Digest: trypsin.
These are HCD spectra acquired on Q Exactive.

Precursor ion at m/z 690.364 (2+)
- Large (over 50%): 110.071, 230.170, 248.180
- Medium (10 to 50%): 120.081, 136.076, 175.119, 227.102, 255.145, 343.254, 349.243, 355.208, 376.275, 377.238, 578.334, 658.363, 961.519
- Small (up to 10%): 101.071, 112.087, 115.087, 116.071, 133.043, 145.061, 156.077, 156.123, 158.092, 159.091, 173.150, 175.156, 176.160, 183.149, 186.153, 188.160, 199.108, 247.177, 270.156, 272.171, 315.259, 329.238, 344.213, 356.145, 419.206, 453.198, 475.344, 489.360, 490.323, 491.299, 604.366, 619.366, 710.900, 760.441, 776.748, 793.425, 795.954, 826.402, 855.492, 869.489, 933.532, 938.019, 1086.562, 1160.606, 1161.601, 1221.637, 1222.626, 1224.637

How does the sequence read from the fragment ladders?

The 2+ precursor at m/z 690.364 corresponds to a neutral mass of 1378.713 Da.

y ions read from the C-terminal end; the starting point is water plus a proton (19.018):
y1 175.119: +156.101 = R
y2 272.171: +97.052 = P
y3 419.206: +147.035 = M(+15.99)
Mass difference, last y ion to MH+: 960.51 = residues not identified by this step

Reading from the N-terminal end, the b series starts at a proton (1.007):
b1 377.238: +376.231 = F with the terminal +229.16
b2 490.323: +113.085 = L/I
b ion 604.366: +114.043 = a gap consistent with N, or G + G
b ion 961.519: +357.153 = residues not identified by this step
What remains between the final b ion and the whole peptide (MH+, less water)? 400.19 = residues not identified by this step

Partial sequence: (tmt)-FL[114.043][357.153]M(ox)PR. Leu and Ile weigh the same, so both are written L.

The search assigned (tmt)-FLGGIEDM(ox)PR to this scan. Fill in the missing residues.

114.043 = GG (calculated 114.043)
357.153 = IED (calculated 357.154)
The peptide's calculated mass is 1378.712 Da.

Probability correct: 99%
Labelled peaks: 175.119: y1, 272.171: y2, 419.206: y3, 377.238: b1, 490.323: b2, 604.366: b4, 961.519: b7, 158.092: y1-NH3, 255.145: y2-NH3, 355.208: y3-CH4SO, 826.402: y8-CH4SO, 349.243: a1, 658.363: p-CH4SO²⁺, 112.087: immonium R-NH3, 120.081: immonium F, 230.170: tag ion